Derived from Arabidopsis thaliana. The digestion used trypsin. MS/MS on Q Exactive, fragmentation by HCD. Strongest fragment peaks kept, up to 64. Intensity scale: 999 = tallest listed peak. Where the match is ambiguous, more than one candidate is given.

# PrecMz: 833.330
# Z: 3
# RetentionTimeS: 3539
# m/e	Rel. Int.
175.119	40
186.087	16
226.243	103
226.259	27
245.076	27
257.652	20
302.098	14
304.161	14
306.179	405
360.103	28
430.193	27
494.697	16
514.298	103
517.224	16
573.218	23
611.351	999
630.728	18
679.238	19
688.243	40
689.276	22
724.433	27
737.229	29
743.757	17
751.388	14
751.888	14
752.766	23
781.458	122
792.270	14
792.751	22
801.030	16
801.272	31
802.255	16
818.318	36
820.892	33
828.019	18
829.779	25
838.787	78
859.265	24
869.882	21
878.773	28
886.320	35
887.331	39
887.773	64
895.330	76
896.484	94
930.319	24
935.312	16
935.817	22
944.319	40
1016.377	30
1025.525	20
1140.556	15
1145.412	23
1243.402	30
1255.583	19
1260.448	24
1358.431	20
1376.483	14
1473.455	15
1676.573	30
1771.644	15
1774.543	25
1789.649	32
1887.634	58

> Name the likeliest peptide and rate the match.
KDGESGDES(+79.97)EEDDEDGLPPLER 0.99

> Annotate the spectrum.
175.119: y1, 245.076: int DE, 257.652: y4++, 302.098: int DGE, 304.161: y2, 306.179: y5++, 360.103: int EDD, 430.193: b4, 514.298: y4, 517.224: b5, 573.218: b11-H3PO4++, 611.351: y5, 630.728: b12-H3PO4++, 688.243: b13-H3PO4++, 689.276: b7, 724.433: y6, 737.229: b13++, 752.766: b14-H3PO4++, 781.458: y7, 792.751: b14-H2O++, 818.318: b8, 838.787: b16-H3PO4++, 859.265: b15++, 878.773: b16-H2O++, 887.331: b9-H3PO4, 887.773: b16++, 895.330: b17-H3PO4++, 896.484: y8, 935.312: b17-H2O++, 935.817: b17-H2O++ isotope, 944.319: b17++, 1016.377: b10-H3PO4, 1025.525: y9, 1140.556: y10, 1243.402: b11, 1255.583: y11, 1260.448: b12-H3PO4, 1358.431: b12, 1473.455: b13, 1676.573: b16-H3PO4, 1774.543: b16, 1789.649: b17-H3PO4, 1887.634: b17

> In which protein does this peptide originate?
18S rRNA aminocarboxypropyltransferase (At5g10070, F4KFG2), residues 229 to 250; number of other genes with the same peptide: 1.

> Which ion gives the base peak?
The peak at m/z 611.351 comes from y5, that is, the last 5 residues (PPLER), charge 1+.